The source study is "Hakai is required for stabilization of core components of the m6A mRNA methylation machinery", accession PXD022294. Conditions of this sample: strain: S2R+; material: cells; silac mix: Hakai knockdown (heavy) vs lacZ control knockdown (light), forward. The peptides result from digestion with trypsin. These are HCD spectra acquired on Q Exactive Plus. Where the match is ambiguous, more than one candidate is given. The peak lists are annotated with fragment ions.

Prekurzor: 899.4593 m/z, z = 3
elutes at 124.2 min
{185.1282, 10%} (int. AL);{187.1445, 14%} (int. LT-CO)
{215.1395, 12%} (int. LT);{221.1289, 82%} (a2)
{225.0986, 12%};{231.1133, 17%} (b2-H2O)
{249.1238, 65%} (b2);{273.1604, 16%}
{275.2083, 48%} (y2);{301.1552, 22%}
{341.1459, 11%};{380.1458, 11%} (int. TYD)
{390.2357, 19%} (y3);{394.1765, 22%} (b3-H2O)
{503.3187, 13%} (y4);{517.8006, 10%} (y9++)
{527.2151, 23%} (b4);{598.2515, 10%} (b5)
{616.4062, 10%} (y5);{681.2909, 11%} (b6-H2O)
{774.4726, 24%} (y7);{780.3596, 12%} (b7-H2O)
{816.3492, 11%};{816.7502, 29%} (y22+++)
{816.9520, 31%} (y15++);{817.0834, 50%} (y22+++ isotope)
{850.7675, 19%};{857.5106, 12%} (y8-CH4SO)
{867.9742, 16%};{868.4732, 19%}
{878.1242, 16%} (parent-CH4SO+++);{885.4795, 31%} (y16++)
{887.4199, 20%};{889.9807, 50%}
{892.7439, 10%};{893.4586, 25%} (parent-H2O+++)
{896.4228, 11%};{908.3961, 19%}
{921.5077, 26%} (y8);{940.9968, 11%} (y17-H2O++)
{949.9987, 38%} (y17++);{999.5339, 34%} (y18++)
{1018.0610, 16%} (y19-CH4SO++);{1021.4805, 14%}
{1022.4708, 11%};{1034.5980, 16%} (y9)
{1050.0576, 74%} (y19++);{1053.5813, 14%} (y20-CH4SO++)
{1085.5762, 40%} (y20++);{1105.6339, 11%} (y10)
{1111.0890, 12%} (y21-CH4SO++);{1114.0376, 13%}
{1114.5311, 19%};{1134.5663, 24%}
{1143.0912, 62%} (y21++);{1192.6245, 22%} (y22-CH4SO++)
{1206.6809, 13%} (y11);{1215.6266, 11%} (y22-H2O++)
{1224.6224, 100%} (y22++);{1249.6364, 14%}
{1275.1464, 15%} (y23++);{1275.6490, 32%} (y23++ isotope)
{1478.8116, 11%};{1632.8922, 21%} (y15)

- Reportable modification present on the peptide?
  Yes. To be listed: oxidation on M17.

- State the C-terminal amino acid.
  K = lysine.

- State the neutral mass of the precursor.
  By the relation M = (m/z − 1.00728) × 3, M is 2695.356 Da.

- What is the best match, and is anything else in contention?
  FTYDATVEHPSELTALM(ox)SALIDKK
Confidence: 99%
Other contenders: none